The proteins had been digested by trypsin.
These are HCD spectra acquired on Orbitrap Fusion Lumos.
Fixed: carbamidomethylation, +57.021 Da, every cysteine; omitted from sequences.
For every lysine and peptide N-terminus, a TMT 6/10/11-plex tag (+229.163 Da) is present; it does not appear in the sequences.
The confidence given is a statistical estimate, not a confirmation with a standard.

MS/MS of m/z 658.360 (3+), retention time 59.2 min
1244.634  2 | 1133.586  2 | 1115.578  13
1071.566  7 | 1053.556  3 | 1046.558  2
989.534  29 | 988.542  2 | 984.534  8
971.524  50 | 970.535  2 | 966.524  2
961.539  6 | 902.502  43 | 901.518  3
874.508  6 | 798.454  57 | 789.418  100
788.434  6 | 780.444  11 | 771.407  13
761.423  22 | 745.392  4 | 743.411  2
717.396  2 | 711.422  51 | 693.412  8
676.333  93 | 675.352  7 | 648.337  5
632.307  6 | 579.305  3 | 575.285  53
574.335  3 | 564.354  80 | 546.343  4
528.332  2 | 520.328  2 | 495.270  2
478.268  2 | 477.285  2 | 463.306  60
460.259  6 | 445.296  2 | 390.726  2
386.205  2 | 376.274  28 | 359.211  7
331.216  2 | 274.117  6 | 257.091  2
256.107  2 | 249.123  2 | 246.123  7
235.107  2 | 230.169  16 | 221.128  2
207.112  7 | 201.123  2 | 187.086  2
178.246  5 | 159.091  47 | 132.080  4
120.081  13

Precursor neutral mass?
M = (m/z − 1.00728) × 3 = 1972.058 Da.

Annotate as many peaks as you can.
376.274 (y1 +K), 463.306 (y2 +S), 564.354 (y3 +T), 711.422 (y4 +F), 798.454 (y5 +S), 984.534 (y6 +W), 1071.566 (y7 +S), 359.211 (b1 +E), 460.259 (b2 +T), 575.285 (b3 +N(+0.98)), 676.333 (b4 +T), 789.418 (b5 +I), 902.502 (b6 +L), 989.534 (b7 +S), 445.296 (y2-H2O), 546.343 (y3-H2O), 693.412 (y4-H2O), 780.444 (y5-H2O), 390.726 (y5-H2O++), 966.524 (y6-H2O), 1053.556 (y7-H2O), 771.407 (b5-H2O), 971.524 (b7-H2O), 1244.634 (b9-H2O), 331.216 (a1), 648.337 (a4), 761.423 (a5), 874.508 (a6), 961.539 (a7), 201.123 (internal LS), 207.112 (internal SF-CO), 221.128 (internal FT-CO), 235.107 (internal SF), 246.123 (internal SW-CO), 249.123 (internal FT), 256.107 (internal SW-H2O), 274.117 (internal SW), 120.081 (imm F), 159.091 (imm W), 230.169 (whole tag)

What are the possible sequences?
ETN(+0.98)TILSWSFTSK (prob. 99%)

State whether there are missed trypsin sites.
The peptide contains none.

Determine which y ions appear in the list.
y1, y2, y3, y4, y5, y6 and y7.